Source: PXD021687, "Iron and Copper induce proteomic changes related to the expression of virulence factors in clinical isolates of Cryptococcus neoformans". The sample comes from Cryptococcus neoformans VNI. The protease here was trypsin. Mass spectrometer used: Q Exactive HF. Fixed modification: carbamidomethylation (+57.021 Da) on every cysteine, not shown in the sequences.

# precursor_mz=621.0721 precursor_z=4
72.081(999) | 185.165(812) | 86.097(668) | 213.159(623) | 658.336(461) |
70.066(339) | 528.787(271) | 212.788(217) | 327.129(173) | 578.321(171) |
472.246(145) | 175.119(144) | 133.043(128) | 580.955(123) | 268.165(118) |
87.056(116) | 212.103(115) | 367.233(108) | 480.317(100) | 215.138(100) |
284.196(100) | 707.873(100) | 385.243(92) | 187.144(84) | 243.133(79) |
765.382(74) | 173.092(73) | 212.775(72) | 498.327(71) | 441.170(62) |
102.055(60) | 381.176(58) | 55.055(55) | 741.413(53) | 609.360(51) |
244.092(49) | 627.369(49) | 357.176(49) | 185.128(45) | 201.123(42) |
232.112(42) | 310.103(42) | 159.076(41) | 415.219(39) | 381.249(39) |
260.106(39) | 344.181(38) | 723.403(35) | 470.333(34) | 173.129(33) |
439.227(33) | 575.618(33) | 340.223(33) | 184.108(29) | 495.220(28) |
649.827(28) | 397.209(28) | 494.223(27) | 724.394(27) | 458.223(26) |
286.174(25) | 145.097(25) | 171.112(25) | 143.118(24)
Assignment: VLATIENPNDVCVISARPYGHR [99%]
Molecular formula: C107H173N33O33S | Calculated monoisotopic mass: 2480.2594 Da | Precursor mass error: -0.1 ppm | Backbone bonds with an ion: 13 of 21 | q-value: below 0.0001 | Organism: Cryptococcus neoformans | Order not shown by the fragments: V1-L2, P8-N9, S15-H21
Interpreted peaks: 175.119 is y1, 472.246 is y8²⁺, 528.787 is y9²⁺, 578.321 is y10²⁺, 658.336 is y11²⁺, 439.227 is y11³⁺, 707.873 is y12²⁺, 765.382 is y13²⁺, 580.955 is y15³⁺, 213.159 is b2, 284.196 is b3, 385.243 is b4, 498.327 is b5, 627.369 is b6, 741.413 is b7, 649.827 is y11-NH3²⁺, 367.233 is b4-H2O, 480.317 is b5-H2O, 609.360 is b6-H2O, 723.403 is b7-H2O, 185.165 is a2, 470.333 is a5, 145.097 is int. AT-CO, 159.076 is int. SA, 173.092 is int. AT, 173.129 is int. IS-CO, 184.108 is int. NP-CO, 185.128 is int. LA, 187.144 is int. TI-CO, 201.123 is int. IS, 212.103 is int. NP, 215.138 is int. TI, 232.112 is int. VC-CO, 243.133 is int. IE, 244.092 is int. EN, 260.106 is int. VC, 268.165 is int. LAT-H2O, 286.174 is int. LAT, 327.129 is int. PND, 344.181 is int. TIE, 357.176 is int. IEN, 415.219 is int. ATIE, 441.170 is int. NPND, 458.223 is int. TIEN, 70.066 is P immonium, 72.081 is V immonium, 86.097 is L/I immonium, 87.056 is N immonium, 102.055 is E immonium, 133.043 is C(cam) immonium